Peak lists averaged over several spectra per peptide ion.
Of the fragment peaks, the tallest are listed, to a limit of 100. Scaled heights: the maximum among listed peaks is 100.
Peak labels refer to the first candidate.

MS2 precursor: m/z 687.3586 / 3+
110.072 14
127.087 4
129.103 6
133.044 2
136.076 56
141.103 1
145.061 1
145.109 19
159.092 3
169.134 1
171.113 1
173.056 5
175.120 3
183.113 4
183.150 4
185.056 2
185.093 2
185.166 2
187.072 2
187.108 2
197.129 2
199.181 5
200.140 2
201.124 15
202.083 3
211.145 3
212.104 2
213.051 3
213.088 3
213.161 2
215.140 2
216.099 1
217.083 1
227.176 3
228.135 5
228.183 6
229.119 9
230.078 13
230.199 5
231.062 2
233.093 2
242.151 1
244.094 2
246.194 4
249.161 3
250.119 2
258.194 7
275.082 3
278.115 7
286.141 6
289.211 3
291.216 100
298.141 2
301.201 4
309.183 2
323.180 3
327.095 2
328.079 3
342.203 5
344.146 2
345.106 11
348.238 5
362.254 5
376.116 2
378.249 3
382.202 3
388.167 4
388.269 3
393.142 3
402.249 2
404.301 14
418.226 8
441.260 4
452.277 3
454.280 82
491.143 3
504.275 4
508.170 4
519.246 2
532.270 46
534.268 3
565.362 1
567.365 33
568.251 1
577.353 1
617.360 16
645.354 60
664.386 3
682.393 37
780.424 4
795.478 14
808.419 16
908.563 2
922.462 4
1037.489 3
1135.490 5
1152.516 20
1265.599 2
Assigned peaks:
291.216  y1
454.280  y2
567.365  y3
682.393  y4
795.478  y5
908.563  y6
258.194  b1
418.226  b2
532.270  b3
645.354  b4
808.419  b5
922.462  b6
1037.489  b7
1152.516  b8
1265.599  b9
664.386  y4-H2O
1135.490  b8-NH3
230.199  a1
504.275  a3
617.360  a4
780.424  a5
199.181  int LL-CO
200.140  int NL-CO
201.124  int DL-CO
202.083  int ND-CO
227.176  int LL
228.135  int NL
229.119  int DL
230.078  int ND
231.062  int DD
250.119  int YN-CO
275.082  int C(cam)N
278.115  int YN
342.203  int DLL
344.146  int DDL
345.106  int NDD
388.167  int C(cam)NL
393.142  int YND
508.170  int YNDD
133.044  Imm-C(cam)
136.076  Imm-Y
145.109  cleaved tag
Best match: (itraq4)-IC(cam)NLYNDDLLDIYK(itraq4)
Certainty: firm, 99%
Backbone bonds with an ion: 13 of 13
Order taken from the database: none

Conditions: Organism: Plasmodium falciparum. Ions fragmented via HCD.